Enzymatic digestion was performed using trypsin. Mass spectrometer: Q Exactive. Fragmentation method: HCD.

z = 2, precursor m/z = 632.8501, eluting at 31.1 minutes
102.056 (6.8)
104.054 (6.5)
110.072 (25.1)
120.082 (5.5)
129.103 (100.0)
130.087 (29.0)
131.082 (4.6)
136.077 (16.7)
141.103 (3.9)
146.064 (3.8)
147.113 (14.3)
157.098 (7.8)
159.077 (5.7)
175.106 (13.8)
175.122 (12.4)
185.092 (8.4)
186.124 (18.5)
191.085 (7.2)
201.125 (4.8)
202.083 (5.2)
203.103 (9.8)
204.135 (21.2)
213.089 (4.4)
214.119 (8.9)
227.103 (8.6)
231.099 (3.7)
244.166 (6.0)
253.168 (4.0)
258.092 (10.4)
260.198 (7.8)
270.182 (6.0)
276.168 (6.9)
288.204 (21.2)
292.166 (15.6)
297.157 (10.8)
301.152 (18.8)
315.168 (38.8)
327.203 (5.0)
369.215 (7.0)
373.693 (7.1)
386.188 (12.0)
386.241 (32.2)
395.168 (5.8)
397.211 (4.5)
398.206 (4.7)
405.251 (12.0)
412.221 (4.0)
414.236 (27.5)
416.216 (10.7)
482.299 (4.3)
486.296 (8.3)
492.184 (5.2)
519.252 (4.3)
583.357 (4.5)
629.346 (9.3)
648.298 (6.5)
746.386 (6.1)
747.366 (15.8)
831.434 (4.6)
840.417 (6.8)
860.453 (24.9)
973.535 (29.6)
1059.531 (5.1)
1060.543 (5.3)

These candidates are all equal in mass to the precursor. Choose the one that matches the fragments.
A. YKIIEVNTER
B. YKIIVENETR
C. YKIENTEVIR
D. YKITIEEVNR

Answer B: YKIIVENETR. Matched b and y ions by option: 7 for A, 9 for B, 6 for C and 5 for D.

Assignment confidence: 99%
Assignments: 175.122 (y_1+), 276.168 (y_2+), 519.252 (y_4+), 648.298 (y_5+), 747.366 (y_6+), 860.453 (y_7+), 973.535 (y_8+), 292.166 (b_2+), 405.251 (b_3+), 102.056 (imm E), 136.077 (imm Y)